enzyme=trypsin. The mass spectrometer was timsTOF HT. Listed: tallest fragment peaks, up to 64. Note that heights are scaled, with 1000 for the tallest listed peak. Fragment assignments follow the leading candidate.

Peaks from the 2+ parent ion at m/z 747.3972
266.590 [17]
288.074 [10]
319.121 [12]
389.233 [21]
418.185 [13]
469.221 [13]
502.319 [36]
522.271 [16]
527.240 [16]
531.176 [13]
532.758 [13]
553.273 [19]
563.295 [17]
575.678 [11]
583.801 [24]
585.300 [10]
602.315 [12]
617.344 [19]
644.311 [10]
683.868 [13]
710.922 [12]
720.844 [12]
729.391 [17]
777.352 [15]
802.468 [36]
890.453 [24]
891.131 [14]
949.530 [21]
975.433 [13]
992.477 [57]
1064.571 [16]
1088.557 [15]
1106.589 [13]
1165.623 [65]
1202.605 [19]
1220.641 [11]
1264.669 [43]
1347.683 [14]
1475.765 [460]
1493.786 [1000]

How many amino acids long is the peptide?
A total of 13 residues.

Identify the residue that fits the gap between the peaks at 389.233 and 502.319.
The spacing of 113.086 matches leucine or isoleucine (L/I), whose residue mass is 113.084.

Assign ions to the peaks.
y3 389.233, y4 502.319, y5 617.344, y7 802.468, y8 949.530, y9 1064.571, y10 1165.623, y11 1264.669, b9 992.477, b10++ 553.273, b12 1347.683, b5-H2O 527.240, b9-NH3 975.433, precursor 1493.786

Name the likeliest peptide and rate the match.
* QTVTDFGKDLIEK | 99%

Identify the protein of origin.
Apolipoprotein A-II (APOA2, A0A4X1VK69), residues 39 to 51.